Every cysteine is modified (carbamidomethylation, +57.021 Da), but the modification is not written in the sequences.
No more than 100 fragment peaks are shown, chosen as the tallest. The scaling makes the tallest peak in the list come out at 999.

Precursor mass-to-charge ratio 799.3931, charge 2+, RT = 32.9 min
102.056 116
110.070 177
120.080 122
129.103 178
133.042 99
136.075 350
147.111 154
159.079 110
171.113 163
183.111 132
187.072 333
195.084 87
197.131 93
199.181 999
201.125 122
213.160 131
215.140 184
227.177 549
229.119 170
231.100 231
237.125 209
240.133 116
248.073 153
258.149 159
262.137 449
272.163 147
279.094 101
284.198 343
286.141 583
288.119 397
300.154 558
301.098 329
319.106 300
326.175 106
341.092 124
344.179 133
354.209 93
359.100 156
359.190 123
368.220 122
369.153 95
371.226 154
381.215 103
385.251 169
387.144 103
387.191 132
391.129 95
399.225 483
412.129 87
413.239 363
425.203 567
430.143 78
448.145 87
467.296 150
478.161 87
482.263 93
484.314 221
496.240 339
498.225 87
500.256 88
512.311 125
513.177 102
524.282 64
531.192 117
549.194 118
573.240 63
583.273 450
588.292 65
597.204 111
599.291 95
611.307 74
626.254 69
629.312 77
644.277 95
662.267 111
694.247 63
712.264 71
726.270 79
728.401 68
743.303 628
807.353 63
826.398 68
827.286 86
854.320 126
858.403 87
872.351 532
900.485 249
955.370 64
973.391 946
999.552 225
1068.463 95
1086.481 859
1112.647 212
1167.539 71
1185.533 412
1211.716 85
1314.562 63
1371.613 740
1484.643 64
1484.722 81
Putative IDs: {"ILGEVLTECSAYDK": "high"}
PTMs: only the fixed ones
Calculated monoisotopic mass: 1596.7705 Da
Intensity explained: 66%
Backbone bonds with an ion: 13 of 13
Protein: Uteroglobin (Q8WMS2)
Neutral mass: 1596.772 Da
Fragment annotation:
147.11	y1 +K
262.14	y2 +D
425.20	y3 +Y
496.24	y4 +A
583.27	y5 +S
743.30	y6 +C
872.35	y7 +E
973.39	y8 +T
1086.48	y9 +L
1185.53	y10 +V
1314.56	y11 +E
1371.61	y12 +G
1484.72	y13 +L
227.18	b2 +IL
284.20	b3 +G
413.24	b4 +E
512.31	b5 +V
129.10	y1-H2O
726.27	y6-NH3
854.32	y7-H2O
955.37	y8-H2O
1068.46	y9-H2O
1167.54	y10-H2O
199.18	a2
484.31	a5
171.11	internal LG
187.07	internal GE
201.13	internal EV-CO
213.16	internal VL
215.14	internal LT
229.12	internal EV
286.14	internal GEV
300.15	internal LGE
301.10	internal CSA-H2O
319.11	internal CSA
344.18	internal LTE
391.13	internal TEC
399.23	internal LGEV
478.16	internal TECS
102.06	E immonium
133.04	C(cam) immonium
136.08	Y immonium

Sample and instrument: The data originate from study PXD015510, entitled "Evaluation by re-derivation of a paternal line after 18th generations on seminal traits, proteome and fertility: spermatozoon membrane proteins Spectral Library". Origin (species): Oryctolagus cuniculus cuniculus. Recorded for this sample: strain: paternal line R; material: spermatozoa. The peptides come from proteins digested with trypsin. The mass spectrometer was TripleTOF 5600.